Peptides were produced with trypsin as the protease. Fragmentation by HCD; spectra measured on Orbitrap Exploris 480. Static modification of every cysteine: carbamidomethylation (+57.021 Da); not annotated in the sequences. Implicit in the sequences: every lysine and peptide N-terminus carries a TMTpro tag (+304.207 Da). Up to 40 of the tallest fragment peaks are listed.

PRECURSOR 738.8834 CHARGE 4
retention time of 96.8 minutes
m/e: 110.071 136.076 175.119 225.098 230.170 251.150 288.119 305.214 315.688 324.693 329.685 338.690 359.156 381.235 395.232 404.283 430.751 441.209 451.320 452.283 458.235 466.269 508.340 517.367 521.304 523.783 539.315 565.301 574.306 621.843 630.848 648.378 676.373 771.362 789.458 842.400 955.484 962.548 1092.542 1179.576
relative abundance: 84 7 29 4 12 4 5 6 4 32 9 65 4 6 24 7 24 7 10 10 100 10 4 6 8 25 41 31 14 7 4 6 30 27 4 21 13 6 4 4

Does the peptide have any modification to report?
No.

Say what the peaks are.
y1 = 175.119, y4 = 458.235, y7 = 771.362, y8 = 842.400, y9 = 955.484, y10 = 1092.542, y11 = 1179.576, b1 = 452.283, b2 = 539.315, b3 = 676.373, b3^2 = 338.690, b4 = 789.458, b4^2 = 395.232, b5^2 = 430.751, b6^2 = 466.269, b7^2 = 523.783, b8^2 = 574.306, b9^2 = 630.848, y4-NH3 = 441.209, b2-H2O = 521.304, b3-H2O^2 = 329.685, b8-H2O^2 = 565.301, b9-H2O^2 = 621.843, a3 = 648.378, SH internal = 225.098, HL internal = 251.150, ADT internal = 288.119, AADT internal = 359.156, Imm-H = 110.071, cleaved tag = 305.214

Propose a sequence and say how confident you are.
FSHLAADTIINGGATSHLAPTDPADR (99%)

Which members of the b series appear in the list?
b1, b2, b3, b4, b5, b6, b7, b8 and b9.

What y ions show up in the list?
y1, y4, y7, y8, y9, y10 and y11.